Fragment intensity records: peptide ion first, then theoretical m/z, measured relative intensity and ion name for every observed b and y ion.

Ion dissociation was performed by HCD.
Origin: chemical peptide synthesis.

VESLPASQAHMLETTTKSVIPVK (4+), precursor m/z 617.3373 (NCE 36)
147.113 <43> (y1), 229.118 <81> (b2), 246.181 <10> (y2), 316.150 <36> (b3),
343.234 <100> (y3), 385.760 <3> (y7 2+), 436.284 <3> (y8 2+), 456.318 <11> (y4),
486.808 <2> (y9 2+), 537.332 <6> (y10 2+), 555.386 <3> (y5), 576.279 <2> (b11 2+),
601.853 <2> (y11 2+), 624.008 <7> (y17 3+), 642.419 <18> (y6), 647.687 <5> (y18 3+),
658.395 <2> (y12 2+), 680.038 <32> (y19 3+), 723.915 <3> (y13 2+), 747.867 <2> (b14 2+),
770.513 <8> (y7), 792.445 <15> (y14 2+), 798.390 <2> (b15 2+), 827.963 <6> (y15 2+),
871.561 <9> (y8), 935.509 <13> (y17 2+), 971.027 <8> (y18 2+), 972.609 <7> (y9),
1019.554 <22> (y19 2+), 1073.656 <8> (y10), 1202.699 <7> (y11), 1315.783 <9> (y12),
1446.824 <6> (y13)

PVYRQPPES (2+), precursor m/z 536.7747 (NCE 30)
106.050 <6> (y1), 197.128 <45> (b2), 322.679 <27> (b5 2+), 332.145 <18> (y3),
371.206 <50> (b6 2+), 419.732 <15> (b7 2+), 429.198 <53> (y4), 484.253 <58> (b8 2+),
516.293 <19> (b4), 644.352 <73> (b5), 713.358 <11> (y6), 741.404 <10> (b6),
876.421 <100> (y7), 967.500 <11> (b8), 975.489 <30> (y8)

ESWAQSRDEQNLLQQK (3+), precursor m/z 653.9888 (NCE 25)
147.113 <4> (y1), 217.082 <7> (b2), 275.171 <6> (y2), 315.203 <1> (y5 2+),
372.224 <2> (y6 2+), 403.161 <4> (b3), 403.230 <10> (y3), 436.253 <3> (y7 2+),
474.198 <3> (b4), 516.314 <32> (y4), 545.233 <2> (b9 2+), 602.257 <2> (b5),
609.263 <2> (b10 2+), 629.398 <14> (y5), 636.339 <13> (y10 2+), 666.284 <5> (b11 2+),
679.855 <82> (y11 2+), 722.826 <4> (b12 2+), 743.441 <21> (y6), 743.884 <81> (y12 2+),
779.403 <100> (y13 2+), 871.500 <6> (y7), 872.442 <49> (y14 2+), 915.958 <9> (y15 2+),
1089.460 <2> (b9), 1115.569 <2> (y9)

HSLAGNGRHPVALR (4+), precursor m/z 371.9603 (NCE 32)
175.119 <55> (y1), 225.098 <38> (b2), 278.184 <26> (y5 2+), 288.203 <10> (y2),
310.827 <4> (b9 3+), 338.182 <17> (b3), 359.240 <100> (y3), 383.220 <8> (y11 3+),
397.207 <23> (b8 2+), 409.219 <8> (b4), 453.275 <8> (y8 2+), 458.309 <65> (y4),
465.736 <22> (b9 2+), 466.241 <17> (b5), 510.297 <8> (y9 2+), 538.807 <25> (y10 2+),
555.361 <28> (y5), 574.326 <52> (y11 2+), 692.420 <6> (y6), 793.406 <16> (b8)

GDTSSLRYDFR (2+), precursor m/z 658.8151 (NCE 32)
173.056 <1> (b2), 175.119 <7> (y1), 274.103 <2> (b3), 322.187 <100> (y2),
572.791 <28> (y9 2+), 600.278 <3> (y4), 717.353 <2> (b7), 995.443 <48> (b9),
1142.511 <1> (b10)

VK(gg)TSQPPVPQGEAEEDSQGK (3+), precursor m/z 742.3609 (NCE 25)
204.134 <1> (y2), 342.214 <1> (b2), 378.206 <10> (b6 2+), 419.225 <2> (y4),
426.732 <8> (b7 2+), 476.267 <6> (b8 2+), 524.793 <1> (b9 2+), 534.252 <1> (y5),
588.822 <1> (b10 2+), 637.778 <100> (y12 2+), 658.352 <25> (b5), 663.294 <2> (y6),
755.405 <3> (b6), 784.365 <31> (y15 2+), 792.337 <3> (y7), 863.374 <4> (y8),
951.526 <41> (b8), 992.417 <2> (y9), 1049.438 <11> (y10), 1177.497 <2> (y11),
1274.550 <30> (y12)

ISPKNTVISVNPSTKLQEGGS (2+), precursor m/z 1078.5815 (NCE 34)
106.050 <2> (y1), 163.071 <2> (y2), 201.123 <9> (b2), 220.093 <3> (y3),
349.135 <9> (y4), 426.271 <7> (b4), 477.194 <14> (y5), 540.314 <71> (b5),
590.278 <10> (y6), 641.362 <30> (b6), 718.373 <37> (y7), 740.430 <55> (b7),
819.421 <24> (y8), 840.488 <10> (b16 2+), 853.514 <13> (b8), 904.517 <5> (b17 2+),
906.453 <9> (y9), 940.546 <17> (b9), 978.523 <34> (y19 2+), 1003.505 <100> (y10),
1022.039 <5> (y20 2+), 1039.615 <11> (b10), 1117.548 <47> (y11), 1153.658 <14> (b11),
1216.617 <11> (y12), 1303.649 <50> (y13), 1416.733 <35> (y14), 1515.801 <10> (y15),
1616.849 <8> (y16), 1730.892 <11> (y17)

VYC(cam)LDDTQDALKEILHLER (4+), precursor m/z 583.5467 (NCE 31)
175.119 <10> (y1), 263.139 <30> (b2), 277.656 <10> (y4 2+), 304.162 <6> (y2),
334.198 <3> (y5 2+), 390.740 <2> (y6 2+), 407.915 <2> (y10 3+), 417.246 <14> (y3),
423.170 <17> (b3), 446.258 <2> (y11 3+), 455.261 <3> (y7 2+), 488.944 <1> (y12 3+),
519.309 <11> (y8 2+), 522.626 <9> (y13 3+), 554.305 <28> (y4), 560.969 <10> (y14 3+),
575.851 <8> (y9 2+), 599.311 <31> (y15 3+), 611.369 <14> (y10 2+), 637.006 <29> (y16 3+),
667.389 <20> (y5), 668.883 <22> (y11 2+), 690.349 <32> (y17 3+), 732.912 <14> (y12 2+),
744.704 <3> (y18 3+), 780.473 <10> (y6), 783.436 <26> (y13 2+), 840.949 <31> (y14 2+),
898.463 <100> (y15 2+), 909.515 <16> (y7), 955.005 <29> (y16 2+), 1035.020 <3> (y17 2+),
1037.610 <8> (y8), 1150.694 <3> (y9), 1221.731 <2> (y10), 1336.758 <1> (y11)

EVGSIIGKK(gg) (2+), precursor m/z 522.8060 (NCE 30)
229.118 <21> (b2), 261.156 <23> (y1), 286.140 <3> (b3), 336.724 <2> (y5 2+),
373.172 <7> (b4), 380.240 <2> (y6 2+), 389.251 <23> (y2), 408.751 <2> (y7 2+),
446.272 <98> (y3), 486.256 <3> (b5), 559.356 <100> (y4), 672.440 <32> (y5),
759.472 <14> (y6), 816.494 <81> (y7)

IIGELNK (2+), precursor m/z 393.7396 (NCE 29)
147.113 <6> (y1), 227.175 <10> (b2), 261.156 <33> (y2), 337.198 <2> (y6 2+),
374.240 <21> (y3), 413.239 <2> (b4), 503.282 <4> (y4), 560.304 <100> (y5),
673.388 <37> (y6)

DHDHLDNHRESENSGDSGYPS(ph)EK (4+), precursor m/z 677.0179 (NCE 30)
147.113 <13> (y1), 253.093 <29> (b2), 270.607 <22> (y4 2+), 276.155 <5> (y2),
352.139 <7> (y5 2+), 368.120 <15> (b3), 424.165 <11> (y7 2+), 495.875 <8> (b12 3+),
505.179 <8> (b4), 533.889 <45> (b13 3+), 540.207 <60> (y4), 562.900 <36> (b14 3+),
581.907 <30> (b15 3+), 618.263 <9> (b5), 620.246 <100> (y16 3+), 635.271 <6> (b10 2+),
649.260 <31> (b17 3+), 668.267 <21> (b18 3+), 703.270 <12> (y5), 733.290 <22> (b6),
734.297 <16> (y19 3+), 743.309 <42> (b12 2+), 760.291 <37> (y6), 800.330 <80> (b13 2+),
843.846 <18> (b14 2+), 847.323 <39> (y7), 872.357 <34> (b15 2+), 929.870 <77> (b16 2+),
962.350 <15> (y8), 984.392 <15> (b8), 986.887 <6> (y17 2+), 1001.897 <89> (b18 2+),
1019.372 <15> (y9), 1083.429 <11> (b19 2+)

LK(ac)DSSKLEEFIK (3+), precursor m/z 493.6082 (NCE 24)
147.113 <16> (y1), 260.197 <3> (y2), 284.197 <17> (b2), 351.195 <3> (b6 2+),
389.721 <6> (y6 2+), 399.224 <7> (b3), 407.265 <6> (y3), 497.284 <3> (y8 2+),
536.308 <7> (y4), 536.780 <3> (b9 2+), 540.800 <17> (y9 2+), 598.314 <100> (y10 2+),
610.314 <10> (b10 2+), 665.350 <13> (y5), 666.856 <2> (b11 2+), 683.367 <73> (y11 2+),
778.435 <15> (y6), 1219.620 <3> (b10)

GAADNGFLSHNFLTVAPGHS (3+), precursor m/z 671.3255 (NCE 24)
106.050 <5> (y1), 129.066 <20> (b2), 199.095 <1> (y4 2+), 200.103 <19> (b3),
243.109 <8> (y2), 284.148 <3> (y6 2+), 300.130 <2> (y3), 315.130 <16> (b4),
334.672 <11> (y7 2+), 391.214 <5> (y8 2+), 397.183 <96> (y4), 429.173 <8> (b5),
468.220 <68> (y5), 486.194 <3> (b6), 542.744 <6> (b11 2+), 567.289 <39> (y6),
590.299 <8> (y11 2+), 616.278 <30> (b12 2+), 633.263 <2> (b7), 633.815 <27> (y12 2+),
668.336 <100> (y7), 672.820 <25> (b13 2+), 690.357 <38> (y13 2+), 723.344 <19> (b14 2+),
746.347 <4> (b8), 763.891 <28> (y14 2+), 772.878 <4> (b15 2+), 781.420 <24> (y8),
792.402 <40> (y15 2+), 808.397 <4> (b16 2+), 849.423 <33> (y16 2+), 906.937 <40> (y17 2+),
928.489 <8> (y9), 942.455 <34> (y18 2+), 977.974 <6> (y19 2+), 1042.532 <3> (y10),
1084.481 <2> (b11), 1231.549 <6> (b12), 1344.633 <4> (b13)